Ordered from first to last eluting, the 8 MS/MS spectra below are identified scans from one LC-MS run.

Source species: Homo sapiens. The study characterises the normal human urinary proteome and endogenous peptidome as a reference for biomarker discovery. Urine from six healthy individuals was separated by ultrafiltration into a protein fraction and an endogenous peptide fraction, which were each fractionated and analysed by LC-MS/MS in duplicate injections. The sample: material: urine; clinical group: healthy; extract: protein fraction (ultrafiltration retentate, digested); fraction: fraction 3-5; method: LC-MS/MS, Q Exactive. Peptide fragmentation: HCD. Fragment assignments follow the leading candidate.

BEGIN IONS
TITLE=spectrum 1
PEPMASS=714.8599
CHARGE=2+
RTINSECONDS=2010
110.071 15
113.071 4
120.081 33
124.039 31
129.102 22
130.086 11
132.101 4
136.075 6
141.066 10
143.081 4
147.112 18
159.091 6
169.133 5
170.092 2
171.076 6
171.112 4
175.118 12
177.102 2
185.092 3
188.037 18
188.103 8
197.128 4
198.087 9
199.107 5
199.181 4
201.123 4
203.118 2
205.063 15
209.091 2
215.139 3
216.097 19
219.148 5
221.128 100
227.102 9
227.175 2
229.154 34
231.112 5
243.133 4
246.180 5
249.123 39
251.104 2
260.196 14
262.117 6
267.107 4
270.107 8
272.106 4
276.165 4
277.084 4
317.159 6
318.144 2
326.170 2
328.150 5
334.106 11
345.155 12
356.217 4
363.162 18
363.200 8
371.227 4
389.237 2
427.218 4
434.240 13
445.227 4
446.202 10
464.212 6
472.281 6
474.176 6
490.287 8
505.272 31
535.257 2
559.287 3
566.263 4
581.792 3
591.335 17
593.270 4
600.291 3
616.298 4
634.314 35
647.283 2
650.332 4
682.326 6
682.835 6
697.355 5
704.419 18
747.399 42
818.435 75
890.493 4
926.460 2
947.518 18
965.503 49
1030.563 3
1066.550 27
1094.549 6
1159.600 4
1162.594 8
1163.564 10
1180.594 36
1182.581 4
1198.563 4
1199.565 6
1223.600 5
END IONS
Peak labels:
- 120.081: imm(F)
- 143.081: int(AA)
- 175.118: y1
- 188.103: int(NT-CO)
- 198.087: int(NT-H2O)
- 215.139: int(LE-CO)
- 216.097: int(NT)
- 221.128: a2
- 231.112: b2-H2O
- 243.133: int(LE)
- 249.123: b2
- 262.117: int(FN)
- 276.165: y2
- 345.155: b3-H2O
- 363.162: b3
- 363.200: y3
- 446.202: b4-H2O
- 464.212: b4
- 505.272: y5
- 581.792: y11-H2O(2+)
- 593.270: b5-H2O
- 616.298: y6-H2O
- 634.314: y6
- 747.399: y7
- 818.435: y8
- 965.503: y9
- 1066.550: y10
- 1163.564: y11-NH3
- 1180.594: y11
First choice: TFNTFALEAASTR (prob. 99%)
Error: +0.5 ppm; Intensity explained: 55%

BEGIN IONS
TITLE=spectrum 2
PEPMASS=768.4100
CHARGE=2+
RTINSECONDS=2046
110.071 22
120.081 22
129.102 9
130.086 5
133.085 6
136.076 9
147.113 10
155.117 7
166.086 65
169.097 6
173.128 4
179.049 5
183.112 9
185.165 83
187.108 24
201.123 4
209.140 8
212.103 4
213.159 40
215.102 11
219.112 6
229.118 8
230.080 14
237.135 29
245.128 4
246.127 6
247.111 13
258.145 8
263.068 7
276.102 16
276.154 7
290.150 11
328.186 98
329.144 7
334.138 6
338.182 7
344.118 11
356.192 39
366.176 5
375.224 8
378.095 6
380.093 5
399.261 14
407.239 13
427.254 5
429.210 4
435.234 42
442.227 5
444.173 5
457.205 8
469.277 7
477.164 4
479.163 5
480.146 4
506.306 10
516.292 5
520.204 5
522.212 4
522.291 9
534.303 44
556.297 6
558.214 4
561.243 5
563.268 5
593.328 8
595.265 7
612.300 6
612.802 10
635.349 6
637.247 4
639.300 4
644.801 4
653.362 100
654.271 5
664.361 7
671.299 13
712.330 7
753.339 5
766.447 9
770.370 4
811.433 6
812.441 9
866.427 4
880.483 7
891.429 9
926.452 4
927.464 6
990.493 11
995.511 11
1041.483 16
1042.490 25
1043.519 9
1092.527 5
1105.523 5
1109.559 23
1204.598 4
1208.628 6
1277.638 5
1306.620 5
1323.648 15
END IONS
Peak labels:
- 110.071: imm(H)
- 185.165: a2
- 187.108: int(DV-CO)
- 201.123: y2-H2O
- 209.140: int(HV-CO)
- 213.159: b2
- 215.102: int(DV)
- 229.118: int(LD)
- 237.135: int(HV)
- 328.186: b3
- 329.144: int(DVN)
- 338.182: y3-H2O
- 344.118: int(NDN)
- 356.192: y3
- 399.261: a4
- 427.254: b4
- 435.234: int(PSIH)
- 442.227: int(LDVN)
- 444.173: int(DVND)
- 457.205: int(NDNI)
- 469.277: y4
- 534.303: int(PSIHV)
- 635.349: y6-H2O
- 639.300: b6-NH3
- 653.362: y6
- 753.339: b7-NH3
- 766.447: y7
- 770.370: b7
- 866.427: b8-NH3
- 880.483: y8
- 995.511: y9
- 1092.527: y10-NH3
- 1109.559: y10
- 1208.628: y11
- 1306.620: y12-NH3
- 1323.648: y12
First choice: VLDVNDNIPSIHVT (prob. 99%)
Error: +4.1 ppm; Intensity explained: 57%

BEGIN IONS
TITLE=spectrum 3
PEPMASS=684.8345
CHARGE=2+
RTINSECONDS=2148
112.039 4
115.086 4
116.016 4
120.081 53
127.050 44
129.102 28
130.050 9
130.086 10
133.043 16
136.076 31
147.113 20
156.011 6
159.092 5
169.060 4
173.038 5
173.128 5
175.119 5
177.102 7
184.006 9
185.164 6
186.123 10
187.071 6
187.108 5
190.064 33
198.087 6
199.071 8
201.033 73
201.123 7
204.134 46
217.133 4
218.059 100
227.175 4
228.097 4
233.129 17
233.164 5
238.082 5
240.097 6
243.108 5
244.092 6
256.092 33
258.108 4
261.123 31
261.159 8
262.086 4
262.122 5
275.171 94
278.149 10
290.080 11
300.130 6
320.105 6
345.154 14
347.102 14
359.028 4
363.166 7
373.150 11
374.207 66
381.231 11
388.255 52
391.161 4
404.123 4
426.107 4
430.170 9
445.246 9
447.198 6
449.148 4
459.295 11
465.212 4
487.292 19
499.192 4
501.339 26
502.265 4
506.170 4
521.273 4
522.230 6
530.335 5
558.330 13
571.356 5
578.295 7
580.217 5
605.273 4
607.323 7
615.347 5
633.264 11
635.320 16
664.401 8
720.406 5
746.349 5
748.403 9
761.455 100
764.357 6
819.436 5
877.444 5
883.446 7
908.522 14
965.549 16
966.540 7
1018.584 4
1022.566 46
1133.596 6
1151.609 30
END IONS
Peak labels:
- 120.081: imm(F)
- 129.102: y1-H2O
- 130.086: y1-NH3
- 133.043: imm(C(cam))
- 136.076: imm(Y)
- 147.113: y1
- 169.060: int(EG-H2O)
- 186.123: y2-H2O
- 187.071: int(EG)
- 187.108: y2-NH3
- 190.064: a2
- 204.134: y2
- 218.059: b2
- 227.175: int(LI)
- 233.129: int(PY-CO)
- 244.092: int(EGG)
- 261.123: int(PY)
- 262.086: int(C[Carbamidomethyl]E-CO)
- 275.171: y3
- 290.080: int(C[Carbamidomethyl]E)
- 347.102: b3
- 374.207: int(PYL)
- 381.231: y7(2+)
- 388.255: y4
- 391.161: int(EGGF)
- 404.123: b4
- 465.212: int(GFPY)
- 487.292: int(PYLI)
- 501.339: y5
- 521.273: int(FPYL)
- 558.330: int(PYLIA)
- 615.347: int(PYLIAG)
- 664.401: y6
- 761.455: y7
- 908.522: y8
- 965.549: y9
- 1022.566: y10
- 1133.596: y11-H2O
- 1151.609: y11
First choice: GC[Carbamidomethyl]EGGFPYLIAGK (prob. 99%)
Error: +0.1 ppm; Intensity explained: 65%

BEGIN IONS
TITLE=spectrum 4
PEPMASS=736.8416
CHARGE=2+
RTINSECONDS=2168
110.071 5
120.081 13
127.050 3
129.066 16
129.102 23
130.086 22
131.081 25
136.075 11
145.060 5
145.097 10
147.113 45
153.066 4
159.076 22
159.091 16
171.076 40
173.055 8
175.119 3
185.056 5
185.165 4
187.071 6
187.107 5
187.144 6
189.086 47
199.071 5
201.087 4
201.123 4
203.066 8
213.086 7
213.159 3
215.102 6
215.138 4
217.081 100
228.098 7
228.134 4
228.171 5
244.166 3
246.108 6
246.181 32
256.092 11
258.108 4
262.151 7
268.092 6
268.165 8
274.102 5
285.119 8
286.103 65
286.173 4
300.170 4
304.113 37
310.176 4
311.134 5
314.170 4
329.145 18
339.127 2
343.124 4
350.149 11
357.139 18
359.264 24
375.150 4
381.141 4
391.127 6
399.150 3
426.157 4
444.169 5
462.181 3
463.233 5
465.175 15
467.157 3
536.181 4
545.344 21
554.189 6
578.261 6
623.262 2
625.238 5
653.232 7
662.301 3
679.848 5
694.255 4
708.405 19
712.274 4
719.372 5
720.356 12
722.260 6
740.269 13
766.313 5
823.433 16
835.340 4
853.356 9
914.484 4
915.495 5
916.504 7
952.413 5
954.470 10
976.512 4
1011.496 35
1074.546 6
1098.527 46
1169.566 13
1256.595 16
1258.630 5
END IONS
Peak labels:
- 127.050: int(SG-H2O)
- 129.102: y1-H2O
- 130.086: y1-NH3
- 131.081: int(SA-CO)
- 136.075: imm(Y)
- 145.060: int(SG)
- 147.113: y1
- 159.076: int(SA)
- 159.091: imm(W)
- 185.056: int(DS-H2O)
- 185.165: int(IV-CO)
- 189.086: a2
- 199.071: b2-H2O
- 203.066: int(DS)
- 213.159: int(IV)
- 217.081: b2
- 228.098: int(SAS-H2O)
- 228.171: y2-H2O
- 246.108: int(SAS)
- 246.181: y2
- 256.092: int(DSA-H2O)
- 274.102: int(DSA)
- 286.103: b3-H2O
- 300.170: int(WI)
- 304.113: b3
- 350.149: int(YW)
- 357.139: b4-H2O
- 359.264: y3
- 375.150: b4
- 391.127: int(SGMD)
- 444.169: b5-H2O
- 462.181: b5
- 463.233: int(YWI)
- 465.175: int(DYW)
- 467.157: int(GMDY)
- 545.344: y4
- 578.261: int(DYWI)
- 708.405: y5
- 823.433: y6
- 954.470: y7
- 1011.496: y8
- 1098.527: y9
- 1169.566: y10
- 1256.595: y11
First choice: TDSASGMDYWIVK (prob. 99%)
Error: +2.3 ppm; Intensity explained: 69%

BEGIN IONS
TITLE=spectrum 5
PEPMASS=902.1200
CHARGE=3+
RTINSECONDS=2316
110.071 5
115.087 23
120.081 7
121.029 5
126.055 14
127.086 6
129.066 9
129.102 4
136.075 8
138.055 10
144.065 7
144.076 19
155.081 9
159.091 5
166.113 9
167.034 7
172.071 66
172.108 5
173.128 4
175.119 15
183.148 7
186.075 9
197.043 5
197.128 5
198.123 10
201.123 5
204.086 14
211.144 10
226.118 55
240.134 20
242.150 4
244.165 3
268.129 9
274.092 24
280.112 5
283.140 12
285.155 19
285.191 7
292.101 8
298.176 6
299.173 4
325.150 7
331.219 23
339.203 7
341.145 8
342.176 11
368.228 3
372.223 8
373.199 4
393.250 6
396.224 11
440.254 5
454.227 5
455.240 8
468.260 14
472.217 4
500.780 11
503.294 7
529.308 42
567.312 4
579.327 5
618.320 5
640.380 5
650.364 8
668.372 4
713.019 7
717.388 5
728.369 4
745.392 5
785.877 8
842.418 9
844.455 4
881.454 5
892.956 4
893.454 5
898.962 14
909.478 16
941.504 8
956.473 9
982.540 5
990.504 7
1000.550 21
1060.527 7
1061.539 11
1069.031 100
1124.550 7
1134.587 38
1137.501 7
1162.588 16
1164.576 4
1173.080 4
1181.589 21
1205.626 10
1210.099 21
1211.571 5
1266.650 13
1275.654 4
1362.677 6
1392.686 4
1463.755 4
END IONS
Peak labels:
- 127.086: int(GP-CO)
- 136.075: imm(Y)
- 144.076: a1
- 155.081: int(GP)
- 166.113: y2(2+)
- 172.071: b1
- 175.119: y1
- 197.128: int(VP)
- 198.123: int(PQ-CO)
- 226.118: int(PQ)
- 268.129: b2-NH3
- 283.140: int(GPQ)
- 285.155: b2
- 298.176: int(VPT)
- 325.150: b3-NH3
- 331.219: y2
- 341.145: int(PQD)
- 342.176: b3
- 373.199: y6(2+)
- 396.224: int(LGPQ)
- 454.227: int(PQDI)
- 500.780: y9(2+)
- 567.312: int(PQDII)
- 728.369: y6-NH3
- 745.392: y6
- 785.877: y13(2+)
- 842.418: y14(2+)
- 844.455: y7
- 898.962: y15(2+)
- 956.473: y16(2+)
- 982.540: y9-H2O
- 1000.550: y9
- 1069.031: y18(2+)
- 1124.550: y19-NH3(2+)
- 1173.080: y20-NH3(2+)
- 1181.589: y20(2+)
- 1210.099: y21(2+)
First choice: [Carbamyl]-QLGPQPQDIIYYEDGVVPTTDRR at M+1 (prob. 90%)
Intensity explained: 51%

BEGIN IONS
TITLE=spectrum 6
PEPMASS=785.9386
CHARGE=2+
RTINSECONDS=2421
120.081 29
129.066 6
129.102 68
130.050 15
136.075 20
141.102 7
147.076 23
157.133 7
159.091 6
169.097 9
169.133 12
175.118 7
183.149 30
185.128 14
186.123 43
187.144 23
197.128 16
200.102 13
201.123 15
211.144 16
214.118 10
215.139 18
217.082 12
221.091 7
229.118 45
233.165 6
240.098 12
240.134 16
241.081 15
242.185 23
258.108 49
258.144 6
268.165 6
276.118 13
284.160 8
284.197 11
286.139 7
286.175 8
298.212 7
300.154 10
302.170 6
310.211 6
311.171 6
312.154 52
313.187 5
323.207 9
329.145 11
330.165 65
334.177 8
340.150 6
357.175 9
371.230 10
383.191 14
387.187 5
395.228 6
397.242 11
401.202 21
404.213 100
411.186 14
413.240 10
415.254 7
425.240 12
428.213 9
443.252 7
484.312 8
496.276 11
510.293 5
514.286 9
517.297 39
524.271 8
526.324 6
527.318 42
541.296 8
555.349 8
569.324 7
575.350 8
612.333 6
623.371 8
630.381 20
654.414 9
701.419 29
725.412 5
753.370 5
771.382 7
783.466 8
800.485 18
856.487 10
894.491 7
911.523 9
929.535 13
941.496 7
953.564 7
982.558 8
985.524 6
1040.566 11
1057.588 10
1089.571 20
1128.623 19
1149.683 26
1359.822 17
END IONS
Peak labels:
- 129.066: y1-H2O
- 130.050: y1-NH3
- 147.076: y1
- 157.133: int(LA-CO)
- 185.128: int(LA)
- 187.144: int(TL-CO)
- 197.128: int(TL-H2O)
- 200.102: int(AQ)
- 201.123: a2
- 215.139: int(TL)
- 217.082: int(DT)
- 229.118: b2
- 240.134: int(KE-H2O)
- 242.185: int(LK)
- 258.108: y2-H2O
- 258.144: int(KE)
- 268.165: int(TLA-H2O)
- 276.118: y2
- 284.197: int(VAL)
- 286.175: int(TLA)
- 298.212: int(ALL)
- 300.154: int(EVA)
- 302.170: a3
- 312.154: b3-H2O
- 313.187: int(LAQ)
- 329.145: int(AQE)
- 330.165: b3
- 357.175: int(QEV)
- 371.230: int(LKE)
- 387.187: y3-NH3
- 401.202: int(DTLA)
- 404.213: y3
- 413.240: int(EVAL)
- 415.254: a4
- 425.240: b4-H2O
- 428.213: int(AQEV)
- 443.252: b4
- 484.312: int(LLKE)
- 496.276: b5-H2O
- 514.286: b5
- 517.297: y4
- 630.381: y5
- 701.419: y6
- 753.370: b7-H2O
- 771.382: b7
- 783.466: y7-NH3
- 800.485: y7
- 911.523: y8-H2O
- 929.535: y8
- 941.496: b9
- 1040.566: y9-NH3
- 1057.588: y9
- 1128.623: y10
First choice: LDTLAQEVALLKEQ (prob. 99%)
Error: +0.8 ppm; Intensity explained: 60%

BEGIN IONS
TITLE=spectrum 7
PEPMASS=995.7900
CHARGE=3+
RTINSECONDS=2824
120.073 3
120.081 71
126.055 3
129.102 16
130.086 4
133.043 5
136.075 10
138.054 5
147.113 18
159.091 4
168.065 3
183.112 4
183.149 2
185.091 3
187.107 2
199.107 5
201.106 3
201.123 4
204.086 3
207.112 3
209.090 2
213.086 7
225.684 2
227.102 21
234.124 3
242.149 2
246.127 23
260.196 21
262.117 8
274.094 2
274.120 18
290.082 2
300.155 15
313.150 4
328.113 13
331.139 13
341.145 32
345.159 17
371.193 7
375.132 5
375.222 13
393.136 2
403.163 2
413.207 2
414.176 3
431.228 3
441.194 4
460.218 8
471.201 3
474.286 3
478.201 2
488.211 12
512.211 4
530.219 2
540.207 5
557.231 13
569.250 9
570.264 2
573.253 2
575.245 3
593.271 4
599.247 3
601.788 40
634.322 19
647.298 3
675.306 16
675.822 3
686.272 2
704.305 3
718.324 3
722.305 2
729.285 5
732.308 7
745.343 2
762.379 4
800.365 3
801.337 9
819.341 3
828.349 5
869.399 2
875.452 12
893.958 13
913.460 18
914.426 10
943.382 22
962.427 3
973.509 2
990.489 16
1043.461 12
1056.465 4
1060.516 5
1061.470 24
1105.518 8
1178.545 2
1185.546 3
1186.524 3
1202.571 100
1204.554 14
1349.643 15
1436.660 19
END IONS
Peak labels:
- 120.081: imm(F)
- 129.102: y1-H2O
- 130.086: y1-NH3
- 133.043: a1
- 147.113: y1
- 159.091: imm(W)
- 183.112: int(SI-H2O)
- 185.091: int(PD-CO)
- 199.107: int(EP-CO)
- 201.123: int(SI)
- 209.090: int(EP-H2O)
- 213.086: int(PD)
- 227.102: int(EP)
- 234.124: int(NF-CO)
- 242.149: int(LQ)
- 246.127: a2
- 260.196: y2
- 262.117: int(NF)
- 274.120: b2
- 328.113: int(PDD)
- 331.139: int(SGW)
- 341.145: int(PEN)
- 345.159: b3
- 375.132: int(C[Carbamidomethyl]VD)
- 375.222: y3
- 414.176: b4-H2O
- 441.194: int(PDDL)
- 471.201: b5-H2O
- 474.286: y4
- 488.211: int(PENF)
- 575.245: int(PENFS)
- 593.271: y10-NH3(2+)
- 601.788: y10(2+)
- 634.322: y5
- 729.285: int(PDDLQC[Carbamidomethyl])
- 732.308: b7
- 745.343: y6-NH3
- 762.379: y6
- 801.337: b8-H2O
- 819.341: b8
- 875.452: y7
- 914.426: b9-H2O
- 962.427: y16(2+)
- 990.489: y8
- 1043.461: b10-H2O
- 1061.470: b10
- 1105.518: y9
- 1185.546: y10-NH3
- 1202.571: y10
- 1349.643: y11
- 1436.660: y12
First choice: C[Carbamidomethyl]LASGWGSIEPENFSFPDDLQC[Carbamidomethyl]VDLK at M+1 (prob. 90%)
Intensity explained: 73%

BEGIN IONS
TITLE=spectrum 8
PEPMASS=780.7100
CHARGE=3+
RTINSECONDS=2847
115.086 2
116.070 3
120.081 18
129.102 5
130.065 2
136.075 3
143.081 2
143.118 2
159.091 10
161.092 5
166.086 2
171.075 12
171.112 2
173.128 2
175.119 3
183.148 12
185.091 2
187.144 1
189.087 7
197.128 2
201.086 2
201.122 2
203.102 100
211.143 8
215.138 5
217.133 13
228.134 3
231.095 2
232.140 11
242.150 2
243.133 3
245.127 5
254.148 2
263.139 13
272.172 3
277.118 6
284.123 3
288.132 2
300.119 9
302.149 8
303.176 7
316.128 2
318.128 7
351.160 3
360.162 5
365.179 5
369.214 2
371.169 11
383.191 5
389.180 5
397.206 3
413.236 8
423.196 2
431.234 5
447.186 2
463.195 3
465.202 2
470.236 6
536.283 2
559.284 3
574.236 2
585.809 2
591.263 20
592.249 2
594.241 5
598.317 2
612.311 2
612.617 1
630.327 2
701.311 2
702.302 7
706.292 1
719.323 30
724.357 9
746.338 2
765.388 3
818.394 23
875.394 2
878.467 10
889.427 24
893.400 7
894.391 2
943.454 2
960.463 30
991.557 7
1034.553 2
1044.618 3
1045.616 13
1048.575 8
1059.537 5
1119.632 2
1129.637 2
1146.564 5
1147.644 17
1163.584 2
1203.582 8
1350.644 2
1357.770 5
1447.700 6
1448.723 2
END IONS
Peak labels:
- 115.086: int(AA-CO)
- 120.081: imm(F)
- 143.081: int(AA)
- 143.118: int(VA-CO)
- 159.091: imm(W)
- 161.092: a2
- 171.075: b2-H2O
- 171.112: int(VA)
- 175.119: y1
- 183.148: int(LP-CO)
- 189.087: b2
- 203.102: int(TE-CO)
- 211.143: int(LP)
- 217.133: int(PF-CO)
- 228.134: int(VQ)
- 231.095: int(TE)
- 232.140: y2
- 242.150: int(VAA)
- 245.127: int(PF)
- 277.118: int(EF)
- 288.132: int(EW-CO)
- 300.119: b3-H2O
- 302.149: int(PFG)
- 303.176: y3
- 316.128: int(EW)
- 318.128: b3
- 360.162: y6(2+)
- 389.180: int(PFGS)
- 431.234: y4
- 447.186: b4-H2O
- 463.195: int(FEW)
- 465.202: b4
- 559.284: int(PFGSVA)
- 574.236: y5-NH3
- 591.263: y5
- 594.241: b5
- 702.302: y6-NH3
- 719.323: y6
- 724.357: y14(2+)
- 818.394: y7
- 875.394: b7-H2O
- 889.427: y8
- 893.400: b7
- 960.463: y9
- 1059.537: y10
- 1146.564: y11
- 1203.582: y12
- 1350.644: y13
- 1447.700: y14
First choice: STEFEWLPFGSVAAVQC[Carbamidomethyl]QAGR (prob. 99%)
Error: +3.3 ppm; Intensity explained: 70%